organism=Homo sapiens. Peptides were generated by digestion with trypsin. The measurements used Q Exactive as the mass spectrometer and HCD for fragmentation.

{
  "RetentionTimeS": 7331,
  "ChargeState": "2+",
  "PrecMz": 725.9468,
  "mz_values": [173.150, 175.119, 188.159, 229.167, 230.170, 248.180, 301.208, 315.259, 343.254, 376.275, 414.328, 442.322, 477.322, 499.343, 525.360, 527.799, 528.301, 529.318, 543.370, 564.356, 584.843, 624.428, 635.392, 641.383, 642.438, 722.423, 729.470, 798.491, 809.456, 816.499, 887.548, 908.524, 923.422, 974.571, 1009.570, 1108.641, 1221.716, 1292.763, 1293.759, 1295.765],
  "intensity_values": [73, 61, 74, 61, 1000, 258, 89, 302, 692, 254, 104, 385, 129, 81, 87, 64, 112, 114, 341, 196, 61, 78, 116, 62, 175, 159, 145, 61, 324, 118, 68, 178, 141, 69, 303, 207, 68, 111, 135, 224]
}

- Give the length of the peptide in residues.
  The peptide has 10 residues.

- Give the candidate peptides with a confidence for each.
  [TMT6plex]-LVTVSSASTK[TMT6plex] [99%]

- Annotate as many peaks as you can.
  230.17 = tag ion, 315.26 = a1, 343.25 = b1, 376.28 = y1, 414.33 = a2, 442.32 = b2, 477.32 = y2, 525.36 = b3-H2O, 543.37 = b3, 564.36 = y3, 624.43 = b4-H2O, 635.39 = y4, 642.44 = b4, 722.42 = y5, 729.47 = b5, 798.49 = b6-H2O, 809.46 = y6, 816.50 = b6, 908.52 = y7, 974.57 = b8, 1009.57 = y8, 1108.64 = y9

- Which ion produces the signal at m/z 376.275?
  The signal at m/z 376.275 is annotated y1: the last residue (K), charge 1+.

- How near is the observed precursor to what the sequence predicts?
  The deviation from the calculated m/z of 725.9477 is -1.2 ppm.

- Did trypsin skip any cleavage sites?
  It has none.

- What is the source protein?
  Immunoglobulin gamma-1 heavy chain (P0DOX5), residues 114 to 123.